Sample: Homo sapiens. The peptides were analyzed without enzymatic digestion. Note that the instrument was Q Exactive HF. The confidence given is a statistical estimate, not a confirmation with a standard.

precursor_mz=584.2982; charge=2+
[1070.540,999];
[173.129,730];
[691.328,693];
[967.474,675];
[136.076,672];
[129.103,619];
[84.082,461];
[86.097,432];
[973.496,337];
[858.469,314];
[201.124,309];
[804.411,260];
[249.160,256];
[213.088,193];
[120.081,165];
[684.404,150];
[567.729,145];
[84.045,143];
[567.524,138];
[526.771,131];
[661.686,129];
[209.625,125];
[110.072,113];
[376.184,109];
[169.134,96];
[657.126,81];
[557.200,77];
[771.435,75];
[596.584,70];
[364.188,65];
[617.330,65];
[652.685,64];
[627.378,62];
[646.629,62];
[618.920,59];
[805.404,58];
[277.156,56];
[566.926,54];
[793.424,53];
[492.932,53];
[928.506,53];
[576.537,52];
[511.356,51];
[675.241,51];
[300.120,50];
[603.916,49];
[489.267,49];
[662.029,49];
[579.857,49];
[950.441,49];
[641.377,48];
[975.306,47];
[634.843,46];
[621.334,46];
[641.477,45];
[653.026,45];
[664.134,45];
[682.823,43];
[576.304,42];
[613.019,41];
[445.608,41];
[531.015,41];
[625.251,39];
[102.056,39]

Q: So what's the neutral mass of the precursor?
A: The value is 1166.582 Da, the product of (m/z − 1.00728) and 2.

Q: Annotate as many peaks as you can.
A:
84.082 → imm K-NH3
86.097 → imm L/I
129.103 → y1-H2O
136.076 → imm Y
173.129 → a2
201.124 → b2
364.188 → b3
376.184 → y3
489.267 → y4
691.328 → y6
804.411 → y7
950.441 → y8-NH3
967.474 → y8

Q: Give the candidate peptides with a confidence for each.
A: SIYISDLNDK
Confidence in the match: secure, 99%

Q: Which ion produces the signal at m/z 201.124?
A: At m/z 201.124: b2, corresponding to the first 2 residues (SI), charge 1+.